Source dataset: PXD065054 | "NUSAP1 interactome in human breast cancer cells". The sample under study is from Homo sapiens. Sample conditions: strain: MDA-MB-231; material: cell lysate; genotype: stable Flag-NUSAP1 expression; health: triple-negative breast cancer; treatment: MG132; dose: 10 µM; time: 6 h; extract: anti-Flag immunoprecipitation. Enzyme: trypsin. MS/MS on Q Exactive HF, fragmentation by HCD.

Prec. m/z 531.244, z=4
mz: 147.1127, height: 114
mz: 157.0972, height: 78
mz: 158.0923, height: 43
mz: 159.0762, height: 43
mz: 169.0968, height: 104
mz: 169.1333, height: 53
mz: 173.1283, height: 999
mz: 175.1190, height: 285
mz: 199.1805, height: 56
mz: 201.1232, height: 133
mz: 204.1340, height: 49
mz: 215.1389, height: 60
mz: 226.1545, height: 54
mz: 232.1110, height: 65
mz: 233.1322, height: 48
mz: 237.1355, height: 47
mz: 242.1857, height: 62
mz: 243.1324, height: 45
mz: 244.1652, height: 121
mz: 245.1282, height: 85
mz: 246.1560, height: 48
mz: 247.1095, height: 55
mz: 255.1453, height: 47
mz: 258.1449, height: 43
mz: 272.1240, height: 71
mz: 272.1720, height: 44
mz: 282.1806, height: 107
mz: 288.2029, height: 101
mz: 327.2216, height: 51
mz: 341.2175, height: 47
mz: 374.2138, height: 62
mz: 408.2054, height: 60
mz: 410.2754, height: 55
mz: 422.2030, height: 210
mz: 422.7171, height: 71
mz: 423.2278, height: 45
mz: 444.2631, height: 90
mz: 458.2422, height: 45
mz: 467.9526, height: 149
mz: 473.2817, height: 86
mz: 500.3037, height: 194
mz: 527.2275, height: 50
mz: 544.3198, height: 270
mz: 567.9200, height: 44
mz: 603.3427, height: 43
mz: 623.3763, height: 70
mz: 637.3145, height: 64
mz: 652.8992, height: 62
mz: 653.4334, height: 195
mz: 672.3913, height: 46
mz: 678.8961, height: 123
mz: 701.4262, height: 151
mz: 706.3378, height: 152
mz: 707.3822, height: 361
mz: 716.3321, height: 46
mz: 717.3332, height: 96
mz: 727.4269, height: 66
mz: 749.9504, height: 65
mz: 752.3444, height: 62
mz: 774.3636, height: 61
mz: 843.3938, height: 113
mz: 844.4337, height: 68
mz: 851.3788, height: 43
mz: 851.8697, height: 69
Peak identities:
175.1190	y1
246.1560	y2
374.2138	y3
473.2817	y4
544.3198	y5
707.3822	y6
844.4337	y7
458.2422	y8^2+
637.3145	y11^2+
752.3444	y13^2+
201.1232	b2
258.1449	b3
158.0923	y1-NH3
173.1283	a2
157.0972	int(GV)
272.1240	int(GVD)
Assignment: SLGVDM[Oxidation]DDKDDAHYAVQAR - 99%
Calculated mass: 2120.9433 Da | Intensity explained: 42% | Backbone bonds with an ion: 12 of 18 | Protein match: GTP-binding protein 4 (GTPBP4, Q9BZE4) | Residues: 526-544 | Species: Homo sapiens | Precursor neutral mass: 2120.947 Da